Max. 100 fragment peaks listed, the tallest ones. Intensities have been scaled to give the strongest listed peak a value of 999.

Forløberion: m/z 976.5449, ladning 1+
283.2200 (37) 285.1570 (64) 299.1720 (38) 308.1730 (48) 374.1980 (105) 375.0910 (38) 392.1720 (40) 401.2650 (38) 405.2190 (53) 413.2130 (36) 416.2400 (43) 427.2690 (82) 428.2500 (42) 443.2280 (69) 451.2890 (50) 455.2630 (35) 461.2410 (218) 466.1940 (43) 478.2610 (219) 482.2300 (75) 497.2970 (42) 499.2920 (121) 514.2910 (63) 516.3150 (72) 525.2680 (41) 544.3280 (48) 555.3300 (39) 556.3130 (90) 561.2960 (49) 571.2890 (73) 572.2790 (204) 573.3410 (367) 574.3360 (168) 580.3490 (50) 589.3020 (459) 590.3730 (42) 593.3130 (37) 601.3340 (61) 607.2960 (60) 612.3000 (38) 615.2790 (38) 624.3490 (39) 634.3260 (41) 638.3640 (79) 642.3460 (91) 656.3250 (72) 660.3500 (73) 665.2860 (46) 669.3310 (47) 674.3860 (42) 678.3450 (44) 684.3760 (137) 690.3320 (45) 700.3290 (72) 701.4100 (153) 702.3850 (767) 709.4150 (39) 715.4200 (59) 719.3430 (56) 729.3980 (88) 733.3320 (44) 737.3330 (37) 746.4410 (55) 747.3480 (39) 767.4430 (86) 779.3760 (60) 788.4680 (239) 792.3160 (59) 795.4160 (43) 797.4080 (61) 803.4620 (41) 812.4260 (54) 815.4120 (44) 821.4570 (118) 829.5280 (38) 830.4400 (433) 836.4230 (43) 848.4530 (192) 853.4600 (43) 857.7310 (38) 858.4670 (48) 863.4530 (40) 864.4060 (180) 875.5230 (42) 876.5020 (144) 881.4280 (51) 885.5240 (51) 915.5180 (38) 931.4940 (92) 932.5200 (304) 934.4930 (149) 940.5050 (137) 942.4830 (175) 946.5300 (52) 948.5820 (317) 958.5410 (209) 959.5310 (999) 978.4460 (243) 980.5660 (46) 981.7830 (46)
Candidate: TSSKGQLQK (0.99)
Elemental formula: C40H73N13O15
Precursor mass error: +2.8 ppm
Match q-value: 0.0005
From protein: Perilipin-2 (PLIN2, Q99541)
Location: 372-380
Species: Homo sapiens
Measured neutral mass: 975.538 Da
Residues the ladder does not order: S3-K4
Annotation:
mz,ion
516.3150,y4
573.3410,y5
788.4680,y7
875.5230,y8
461.2410,b5
589.3020,b6
702.3850,b7
830.4400,b8
499.2920,y4-17
556.3130,y5-17
858.4670,y8-17
443.2280,b5-18
571.2890,b6-18
572.2790,b6-17
684.3760,b7-18
812.4260,b8-18
561.2960,a6
674.3860,a7
958.5410,precursor-18
959.5310,precursor-17
299.1720,int(GQL)
427.2690,int(KGQL)
574.3360,y5 M+1

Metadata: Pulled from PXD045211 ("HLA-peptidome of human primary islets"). The material is from Homo sapiens. The study asks how interferon-alpha changes the HLA class I peptide repertoire presented by pancreatic beta cells, relevant to type 1 diabetes. This dataset holds the validation arm: HLA-I-bound peptides eluted from untreated primary human islet preparations from two non-diabetic donors, each injected twice. Sample conditions: material: pancreatic islets; clinical group: non-diabetic donor; treatment: none (untreated); extract: HLA class I-bound peptides (W6/32 immunoprecipitation). There was no protease digestion in this experiment. Acquired on timsTOF SCP.